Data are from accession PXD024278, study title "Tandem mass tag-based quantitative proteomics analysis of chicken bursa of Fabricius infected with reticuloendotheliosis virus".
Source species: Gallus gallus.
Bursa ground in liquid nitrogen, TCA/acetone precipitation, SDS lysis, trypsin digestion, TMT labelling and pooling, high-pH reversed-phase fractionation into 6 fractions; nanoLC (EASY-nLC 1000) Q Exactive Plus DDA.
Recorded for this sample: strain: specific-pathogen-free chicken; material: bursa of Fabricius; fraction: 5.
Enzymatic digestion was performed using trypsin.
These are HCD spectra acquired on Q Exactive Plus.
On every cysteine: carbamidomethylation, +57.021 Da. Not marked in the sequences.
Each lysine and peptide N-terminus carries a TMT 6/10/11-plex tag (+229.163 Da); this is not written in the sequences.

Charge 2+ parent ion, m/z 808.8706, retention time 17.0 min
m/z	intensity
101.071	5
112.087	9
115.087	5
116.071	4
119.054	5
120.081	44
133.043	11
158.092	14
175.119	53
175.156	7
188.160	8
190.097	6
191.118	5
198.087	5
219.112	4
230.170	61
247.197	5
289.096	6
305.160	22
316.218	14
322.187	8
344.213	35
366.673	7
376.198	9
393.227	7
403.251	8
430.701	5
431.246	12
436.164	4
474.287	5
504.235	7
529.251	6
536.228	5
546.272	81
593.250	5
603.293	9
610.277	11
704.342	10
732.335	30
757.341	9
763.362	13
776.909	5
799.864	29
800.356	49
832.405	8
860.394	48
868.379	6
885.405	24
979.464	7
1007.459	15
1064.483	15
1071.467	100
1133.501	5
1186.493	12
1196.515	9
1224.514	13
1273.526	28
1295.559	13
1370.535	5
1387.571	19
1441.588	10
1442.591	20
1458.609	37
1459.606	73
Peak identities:
ion	m/z
y1	175.119
y2	322.187
y3	393.227
y5	610.277
y6	757.341
y7	885.405
y9	1071.467
y10	1186.493
y11	1273.526
b1	344.213
b2	431.246
b3	546.272
b4	603.293
b5	732.335
b6	860.394
b7	1007.459
b8	1064.483
b9	1224.514
b10	1295.559
y1-NH3	158.092
y2-NH3	305.160
y3-NH3	376.198
y5-NH3	593.250
y7-NH3	868.379
a1	316.218
a2	403.251
a5	704.342
a7	979.464
a9	1196.515
prec-H2O^2	799.864
prec-NH3^2	800.356
int AF-CO	191.118
int AF	219.112
int GCA	289.096
int FGCA	436.164
Q immonium	101.071
R-NH3 immonium	112.087
F immonium	120.081
C(cam) immonium	133.043
cleaved tag	230.170
Candidates, best first: {"NSDGEQFGCAFR": "99%"}
PTMs: only the fixed ones | Chemical formula: C65[13C]4H102N19[15N]O23S | Monoisotopic mass: 1615.7252 Da | Precursor mass error: +0.9 ppm | Share of listed intensity explained: 76% | Bond coverage: 11 of 11 | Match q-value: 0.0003 | Observed mass: 1615.727 Da | Order taken from the database: none